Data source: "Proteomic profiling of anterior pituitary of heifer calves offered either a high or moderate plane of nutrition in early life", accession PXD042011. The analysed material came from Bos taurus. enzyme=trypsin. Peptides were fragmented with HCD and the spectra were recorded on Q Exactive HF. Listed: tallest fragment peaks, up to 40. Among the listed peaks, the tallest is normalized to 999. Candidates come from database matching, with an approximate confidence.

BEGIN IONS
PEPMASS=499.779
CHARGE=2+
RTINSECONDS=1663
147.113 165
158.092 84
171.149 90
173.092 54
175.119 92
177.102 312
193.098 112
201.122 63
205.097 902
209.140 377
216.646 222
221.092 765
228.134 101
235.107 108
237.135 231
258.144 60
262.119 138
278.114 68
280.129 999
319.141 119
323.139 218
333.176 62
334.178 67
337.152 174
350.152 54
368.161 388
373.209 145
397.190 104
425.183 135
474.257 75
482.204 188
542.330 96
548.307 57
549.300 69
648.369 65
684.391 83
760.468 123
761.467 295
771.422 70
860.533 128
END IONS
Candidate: LNSPLTPEK [fairly high, 90%]
Modifications: none
Molecular formula: C44H75N11O15
Share of listed intensity explained: 9%
Bond coverage: 5 of 8
Measured neutral mass: 997.543 Da
Peak assignments: y(1) 147.113 | b(2) 228.134 | y(2)-H2O 258.144 | y(3) 373.209 | y(4) 474.257 | y(6) 684.391 | y(7) 771.422